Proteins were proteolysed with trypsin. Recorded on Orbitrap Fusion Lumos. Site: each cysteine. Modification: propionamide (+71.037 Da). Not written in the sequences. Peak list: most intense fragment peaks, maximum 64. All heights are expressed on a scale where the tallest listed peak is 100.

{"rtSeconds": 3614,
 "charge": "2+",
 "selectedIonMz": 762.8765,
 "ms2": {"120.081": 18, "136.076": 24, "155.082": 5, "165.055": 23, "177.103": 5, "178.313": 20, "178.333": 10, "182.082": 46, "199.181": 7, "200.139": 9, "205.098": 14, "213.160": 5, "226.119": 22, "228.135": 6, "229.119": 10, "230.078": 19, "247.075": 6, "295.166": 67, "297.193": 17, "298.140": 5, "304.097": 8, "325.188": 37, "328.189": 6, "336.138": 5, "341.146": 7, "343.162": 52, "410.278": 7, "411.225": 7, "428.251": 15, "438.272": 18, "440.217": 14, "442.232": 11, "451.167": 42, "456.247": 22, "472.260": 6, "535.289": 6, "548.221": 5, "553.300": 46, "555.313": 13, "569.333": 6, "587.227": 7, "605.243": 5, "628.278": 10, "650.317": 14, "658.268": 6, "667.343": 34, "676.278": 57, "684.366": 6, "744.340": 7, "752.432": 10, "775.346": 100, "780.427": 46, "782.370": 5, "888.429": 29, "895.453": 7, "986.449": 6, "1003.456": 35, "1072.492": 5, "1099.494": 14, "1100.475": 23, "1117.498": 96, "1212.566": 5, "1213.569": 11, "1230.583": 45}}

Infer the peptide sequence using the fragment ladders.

Neutral mass 1523.738 Da (precursor m/z 762.8765, 2+).

b series, reading in from the N-terminus, initial value a proton (1.007):
b2 205.098: +204.091 = perhaps F + G (order unknown)
b3 336.138: +131.040 = M
b4 451.167: +115.029 = D
b5 548.221: +97.054 = P
b6 605.243: +57.022 = G
b7 676.278: +71.035 = A
b8 775.346: +99.068 = V
b9 888.429: +113.083 = L/I
b10 1003.456: +115.027 = D
b11 1117.498: +114.042 = N
b12 1230.583: +113.085 = L/I
MH+ - H2O - last b ion: 276.15 = perhaps L/I + Y (order unknown)

These singly charged ions give only part of the sequence: <gap 204.091>MDPGAVLDNL<gap 276.15>. L = Leu or Ile.

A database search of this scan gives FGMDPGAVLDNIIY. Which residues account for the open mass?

204.091 = FG (calculated 204.090)
276.15 = IY (calculated 276.147)
Its calculated mass is 1523.733 Da, and the precursor gives 1523.738.

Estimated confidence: very strong
Labelled peaks:
775.346  b8+
1117.498  b11+
295.166  y2+
676.278  b7+
343.162  internal LDN
553.300  internal PGAVLD
182.082  y1+
1230.583  b12+
451.167  b4+
325.188  internal PGAV
1003.456  b10+
888.429  b9+
136.076  Y immonium
1100.475  b11-NH3+
226.119  internal PGA
456.247  internal LDNI
230.078  internal DN
438.272  internal PGAVL
120.081  F immonium
1099.494  b11-H2O+
205.098  b2+
1213.569  b12-NH3+
442.232  internal VLDN
229.119  internal LD
200.139  internal NI-CO
304.097  internal GMD
587.227  b6-H2O+
341.146  internal DPGA
658.268  b7-H2O+
247.075  internal MD
228.135  internal NI
328.189  internal VLD
1212.566  b12-H2O+
336.138  b3+
155.082  internal PG
605.243  b6+
177.103  a2+
213.160  internal VL
548.221  b5+